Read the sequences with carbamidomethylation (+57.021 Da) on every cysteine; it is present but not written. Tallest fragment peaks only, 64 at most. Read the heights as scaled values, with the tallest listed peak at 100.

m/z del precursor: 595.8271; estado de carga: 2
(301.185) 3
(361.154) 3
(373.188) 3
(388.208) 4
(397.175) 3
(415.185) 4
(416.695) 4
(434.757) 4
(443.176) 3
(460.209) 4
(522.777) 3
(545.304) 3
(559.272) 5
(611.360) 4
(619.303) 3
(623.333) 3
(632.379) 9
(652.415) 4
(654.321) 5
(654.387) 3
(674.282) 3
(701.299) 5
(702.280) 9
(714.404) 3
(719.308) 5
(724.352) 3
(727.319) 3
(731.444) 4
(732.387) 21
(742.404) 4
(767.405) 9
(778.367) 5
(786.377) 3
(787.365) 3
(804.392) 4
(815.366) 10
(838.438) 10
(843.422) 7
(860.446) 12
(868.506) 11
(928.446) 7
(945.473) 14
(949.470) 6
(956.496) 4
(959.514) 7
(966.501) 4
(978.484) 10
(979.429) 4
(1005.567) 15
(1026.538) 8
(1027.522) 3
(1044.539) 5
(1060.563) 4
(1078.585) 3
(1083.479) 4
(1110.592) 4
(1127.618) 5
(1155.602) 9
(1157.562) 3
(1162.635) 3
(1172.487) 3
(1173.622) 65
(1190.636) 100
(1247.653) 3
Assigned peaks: 632.379 y5 | 731.444 y6 +V | 868.506 y7 +H | 434.757 y7^2 | 1005.567 y8 +H | 460.209 b4 | 559.272 b5 +V | 719.308 b6 +C | 416.695 b7^2 +L | 945.473 b8 +L | 1044.539 b9 +V | 522.777 b9^2 | 443.176 b4-NH3 | 701.299 b6-H2O | 702.280 b6-NH3 | 815.366 b7-NH3 | 928.446 b8-NH3 | 1026.538 b9-H2O | 1027.522 b9-NH3 | 373.188 internal VCL
Possible identities:
1. QGHHVCLLVK, probability 99%
Precursor mass error: +0.5 ppm
Protein: AP-3 complex subunit delta-1 (Ap3d1, O54774)
Taxon: Mus musculus
Order taken from the database: Q1-G2

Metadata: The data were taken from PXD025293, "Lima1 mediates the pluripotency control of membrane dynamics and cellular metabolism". Sample from Mus musculus. Recorded for this sample: treatment: proximity-dependent biotinylation of Lima1 interactors; extract: anti-biotin antibody enrichment of biotinylated peptides. Proteolysis: trypsin. Data acquired on timsTOF Pro. These are deconvoluted peaks, so an ion of higher charge, the precursor included, can appear at its 1+ m/z.